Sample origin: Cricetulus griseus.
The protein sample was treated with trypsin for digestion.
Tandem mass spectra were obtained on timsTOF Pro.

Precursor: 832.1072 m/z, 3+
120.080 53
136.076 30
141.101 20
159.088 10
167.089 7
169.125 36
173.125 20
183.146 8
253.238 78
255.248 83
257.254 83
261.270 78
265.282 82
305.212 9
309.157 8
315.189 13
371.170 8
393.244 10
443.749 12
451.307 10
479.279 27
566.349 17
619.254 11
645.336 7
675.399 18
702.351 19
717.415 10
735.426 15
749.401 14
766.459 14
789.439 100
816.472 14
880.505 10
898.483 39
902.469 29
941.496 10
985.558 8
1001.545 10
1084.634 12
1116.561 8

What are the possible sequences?
(+304.21)-SSPVNPVVFFDVSIGGQEVGR (99%)

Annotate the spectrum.
| m/z | ion |
|---|---|
| 789.439 | b5 |
| 120.080 | imm. F |
| 902.469 | y9 |
| 479.279 | b2 |
| 702.351 | y7 |
| 675.399 | b4 |
| 1084.634 | b8 |
| 1001.545 | y10 |
| 305.212 | whole tag |
| 1116.561 | y11 |
| 985.558 | b7 |
| 645.336 | y6 |